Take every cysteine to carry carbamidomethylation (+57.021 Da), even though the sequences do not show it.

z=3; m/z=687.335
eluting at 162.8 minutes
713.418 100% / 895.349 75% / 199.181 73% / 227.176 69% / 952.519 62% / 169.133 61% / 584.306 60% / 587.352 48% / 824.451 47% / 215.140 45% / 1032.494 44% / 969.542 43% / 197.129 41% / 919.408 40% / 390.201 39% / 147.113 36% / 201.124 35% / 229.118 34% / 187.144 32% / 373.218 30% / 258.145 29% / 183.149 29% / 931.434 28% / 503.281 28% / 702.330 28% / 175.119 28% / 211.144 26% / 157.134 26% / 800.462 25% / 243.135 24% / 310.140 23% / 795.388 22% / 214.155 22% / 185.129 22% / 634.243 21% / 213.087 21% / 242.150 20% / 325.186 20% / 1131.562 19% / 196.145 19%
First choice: LDEM(ox)EFNPVQQPLLNEK
Match confidence: 0.99
Other possibilities: none close
Mods: oxidation on M4
Theoretical neutral mass: 2058.9932 Da
Intensity explained: 38%
Bond coverage: 8 of 16
Source protein: WW domain-binding protein 11 (wbp11, Q6P0D5)
Organism: Danio rerio
Order not shown by the fragments: L1-D2, E3-E5, F6-N7, P8-V9, P12-L13, N15-E16
Fragment annotation:
147.113,y1
201.124,a2
229.118,b2
258.145,y2-18
325.186,int. PVQ
390.201,y3
503.281,y4
634.243,b5
713.418,y6
824.451,y7-17
895.349,b7
952.519,y8-17
969.542,y8

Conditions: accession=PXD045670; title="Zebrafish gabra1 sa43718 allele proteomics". Sample source (organism): Danio rerio. Conditions of this sample: material: whole brain homogenate. Enzyme used for proteolysis: trypsin. The experiment used Q Exactive as its mass spectrometer.